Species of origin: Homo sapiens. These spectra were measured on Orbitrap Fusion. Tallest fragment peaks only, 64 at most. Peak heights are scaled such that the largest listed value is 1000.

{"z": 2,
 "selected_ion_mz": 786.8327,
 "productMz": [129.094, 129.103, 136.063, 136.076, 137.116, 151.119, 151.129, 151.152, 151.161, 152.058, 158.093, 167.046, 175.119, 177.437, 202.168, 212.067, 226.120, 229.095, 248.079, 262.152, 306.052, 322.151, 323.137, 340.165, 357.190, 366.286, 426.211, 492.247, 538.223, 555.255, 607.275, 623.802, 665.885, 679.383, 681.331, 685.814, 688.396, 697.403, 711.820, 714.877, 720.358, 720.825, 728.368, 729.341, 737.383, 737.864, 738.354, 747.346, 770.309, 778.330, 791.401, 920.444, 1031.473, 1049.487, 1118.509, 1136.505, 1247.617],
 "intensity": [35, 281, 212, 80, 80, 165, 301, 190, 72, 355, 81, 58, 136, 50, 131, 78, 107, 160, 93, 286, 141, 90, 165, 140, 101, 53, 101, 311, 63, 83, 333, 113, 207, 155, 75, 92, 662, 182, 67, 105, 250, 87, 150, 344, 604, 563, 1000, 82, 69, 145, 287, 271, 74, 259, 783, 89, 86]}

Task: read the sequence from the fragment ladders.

With m/z 786.8327 and charge 2+, the precursor has a neutral mass of 1571.651 Da.

y series, C-terminal residue first, counted from water plus a proton (19.018):
y1 175.119: +156.101 = R
y2 262.152: +87.033 = S
y4 492.247: +230.095 = a gap that may be E + T, or M + V (this step gives no order)
y5 607.275: +115.028 = D
y6 720.358: +113.083 = L/I
y7 791.401: +71.043 = A
y8 920.444: +129.043 = E
y9 1049.487: +129.043 = E
Last y ion to MH+: 523.17 = a gap (residues unknown)

The b series goes from the N-terminus, and its starting value is a proton (1.007):
b2 229.095: +228.088 = a gap that may be M + P, or N + N (this step gives no order)
b3 357.190: +128.095 = K

Given the precursor mass, the b ion at 357.190 and the y ion at 1049.487 break bonds that are 166.99 apart: S(+79.97)

Reading, N- to C-terminus: [228.088 Da]KS(ph)EEALD[230.095 Da]SR (unresolved stretches are given as masses). Each L may be isoleucine.

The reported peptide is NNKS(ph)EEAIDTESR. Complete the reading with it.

228.088 = NN (calculated 228.086)
230.095 = TE (calculated 230.090)
Calculated mass 1571.646 Da; observed 1571.651 Da.

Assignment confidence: 99%
Explained peaks:
mz,ion
158.093,y1-NH3
175.119,y1
212.067,b2-NH3
229.095,b2
262.152,y2
340.165,b3-NH3
357.190,b3
426.211,b4-H3PO4
492.247,y4
555.255,b5-H3PO4
607.275,y5
623.802,y11-H3PO4 2+
720.358,y6
778.330,parent-NH3 2+
791.401,y7
920.444,y8
1031.473,y9-H2O
1049.487,y9
1118.509,y10-H3PO4